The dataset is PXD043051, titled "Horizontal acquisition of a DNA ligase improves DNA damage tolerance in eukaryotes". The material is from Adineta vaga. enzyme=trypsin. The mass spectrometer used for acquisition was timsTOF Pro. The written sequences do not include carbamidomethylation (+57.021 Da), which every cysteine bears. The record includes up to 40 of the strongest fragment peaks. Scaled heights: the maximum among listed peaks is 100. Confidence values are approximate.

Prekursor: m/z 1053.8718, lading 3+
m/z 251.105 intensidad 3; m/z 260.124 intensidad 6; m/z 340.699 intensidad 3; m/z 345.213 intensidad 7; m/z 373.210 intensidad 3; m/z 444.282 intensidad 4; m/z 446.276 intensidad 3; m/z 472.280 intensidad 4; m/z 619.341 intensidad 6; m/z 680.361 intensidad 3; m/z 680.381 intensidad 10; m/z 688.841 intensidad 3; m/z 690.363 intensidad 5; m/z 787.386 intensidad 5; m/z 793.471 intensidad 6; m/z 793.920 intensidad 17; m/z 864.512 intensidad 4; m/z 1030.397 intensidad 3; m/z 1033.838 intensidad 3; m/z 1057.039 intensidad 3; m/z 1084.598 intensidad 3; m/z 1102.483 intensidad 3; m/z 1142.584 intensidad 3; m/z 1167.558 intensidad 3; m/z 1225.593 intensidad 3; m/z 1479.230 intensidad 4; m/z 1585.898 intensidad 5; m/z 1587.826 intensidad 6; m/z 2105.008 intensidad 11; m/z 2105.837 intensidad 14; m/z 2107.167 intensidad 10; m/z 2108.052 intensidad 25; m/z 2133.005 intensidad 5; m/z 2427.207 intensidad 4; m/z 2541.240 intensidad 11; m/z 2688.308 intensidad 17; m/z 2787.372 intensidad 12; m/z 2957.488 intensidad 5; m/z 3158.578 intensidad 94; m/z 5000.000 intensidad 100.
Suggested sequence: TTGIVFDSGDGVSHTVPIYEGYALPHAISR
Reliability: very likely, 90%
Other candidates: -
Molecular formula: C142H215N37O45; Error: +8.3 ppm; Share of listed intensity explained: 34%; Cleavages seen: 13 of 29; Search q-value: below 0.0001; Measured neutral mass: 3158.594 Da
Peak assignments:
260.124,b3
340.699,y6(2+)
345.213,a4
373.210,b4
444.282,a5
446.276,y4
472.280,b5
619.341,b6
680.381,y6
688.841,y12(2+)
787.386,b16(2+)
793.471,y7
793.920,y14(2+)
864.512,y8
1084.598,y10
1479.230,y28(2+)
2105.008,a21
2133.005,b21
2541.240,y24
2688.308,y25
2787.372,y26
2957.488,y28